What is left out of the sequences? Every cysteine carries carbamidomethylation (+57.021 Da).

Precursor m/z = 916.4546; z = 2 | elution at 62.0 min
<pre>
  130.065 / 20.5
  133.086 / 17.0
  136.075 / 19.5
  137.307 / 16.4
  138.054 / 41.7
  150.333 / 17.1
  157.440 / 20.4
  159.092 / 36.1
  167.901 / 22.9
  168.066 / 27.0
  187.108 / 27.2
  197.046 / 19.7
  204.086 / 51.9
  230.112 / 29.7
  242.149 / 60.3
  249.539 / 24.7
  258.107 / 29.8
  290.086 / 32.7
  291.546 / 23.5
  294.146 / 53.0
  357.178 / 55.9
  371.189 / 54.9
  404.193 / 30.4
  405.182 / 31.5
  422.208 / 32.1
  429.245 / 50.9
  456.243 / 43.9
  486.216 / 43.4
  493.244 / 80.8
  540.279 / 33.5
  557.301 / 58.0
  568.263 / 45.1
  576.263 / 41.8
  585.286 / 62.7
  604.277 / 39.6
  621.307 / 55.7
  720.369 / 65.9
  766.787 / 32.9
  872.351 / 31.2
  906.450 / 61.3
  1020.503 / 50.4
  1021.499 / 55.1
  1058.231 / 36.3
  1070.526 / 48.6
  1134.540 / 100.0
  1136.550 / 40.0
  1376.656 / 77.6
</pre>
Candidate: VDLQEINNWVQAQM(+15.99)K (confidence 99%)
Modified residues: oxidation on M14 | Precursor neutral mass: 1830.895 Da
Annotation: imm(W) (159.092), a2 (187.108), internal QE-CO (230.112), internal LQ (242.149), internal QE (258.107), y2 (294.146), internal DLQ (357.178), y3-NH3 (405.182), y3 (422.208), y4-CH4SO (429.245), b4 (456.243), internal DLQE (486.216), y4 (493.244), y5-CH4SO (557.301), b5-NH3 (568.263), b5 (585.286), y5-NH3 (604.277), y5 (621.307), y6 (720.369), y7 (906.450), y8 (1020.503), y8 13C (1021.499), y9 (1134.540), y11 (1376.656)

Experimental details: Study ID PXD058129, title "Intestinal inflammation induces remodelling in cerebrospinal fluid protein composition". The sample analysed here came from Mus musculus. The sample: material: cerebrospinal fluid; extract: ENRICH-iST bead enrichment. Protein digestion was performed with trypsin. The data come from Q Exactive.